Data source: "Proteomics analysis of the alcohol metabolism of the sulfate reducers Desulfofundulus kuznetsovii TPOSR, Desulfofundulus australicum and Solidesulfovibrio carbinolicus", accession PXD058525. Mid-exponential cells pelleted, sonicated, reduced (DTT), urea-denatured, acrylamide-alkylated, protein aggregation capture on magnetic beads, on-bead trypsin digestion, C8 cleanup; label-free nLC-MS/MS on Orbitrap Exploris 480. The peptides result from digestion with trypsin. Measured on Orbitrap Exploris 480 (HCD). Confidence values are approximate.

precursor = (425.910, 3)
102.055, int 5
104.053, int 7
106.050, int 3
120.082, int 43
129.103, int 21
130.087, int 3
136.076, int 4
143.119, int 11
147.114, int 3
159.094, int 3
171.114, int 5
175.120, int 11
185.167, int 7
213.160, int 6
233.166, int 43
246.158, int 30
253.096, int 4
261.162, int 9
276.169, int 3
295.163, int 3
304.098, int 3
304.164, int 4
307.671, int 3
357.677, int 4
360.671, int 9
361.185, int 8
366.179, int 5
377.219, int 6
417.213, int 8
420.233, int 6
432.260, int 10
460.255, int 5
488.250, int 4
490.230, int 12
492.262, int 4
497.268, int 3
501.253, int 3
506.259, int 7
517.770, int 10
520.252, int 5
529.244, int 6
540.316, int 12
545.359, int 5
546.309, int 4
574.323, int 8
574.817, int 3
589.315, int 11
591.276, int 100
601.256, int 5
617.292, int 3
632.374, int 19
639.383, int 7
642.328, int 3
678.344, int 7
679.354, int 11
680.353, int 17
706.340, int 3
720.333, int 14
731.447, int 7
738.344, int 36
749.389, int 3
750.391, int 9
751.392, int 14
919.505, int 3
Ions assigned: [(175.120, "y1 +R"), (304.164, "y2 +E"), (432.260, "y3 +K"), (632.374, "y5 +SL"), (731.447, "y6 +V"), (919.505, "y8 +GM"), (460.255, "y8²⁺"), (517.770, "y9²⁺ +D"), (574.323, "y10²⁺ +L"), (357.677, "b7-NH3²⁺"), (420.233, "prec-NH3³⁺"), (102.055, "immonium E"), (104.053, "immonium M")]
Possible sequences:
- KLDGMVSLKER [fairly confident, 90%]
Modified residues: none
Calculated mass: 1274.7017 Da
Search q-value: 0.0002
Protein match: Type I-C CRISPR-associated protein Cas7/Csd2 (cas7c, A0A4P6HPD2)
Order not fixed by the main ion series: G4-M5, S7-L8
Probable co-eluting peptide: LDHYLEETTR/3 at m/z 426.21, with y2 276.169, b3 366.179, y3 377.219, y4 506.259, b4 529.244, b5 642.328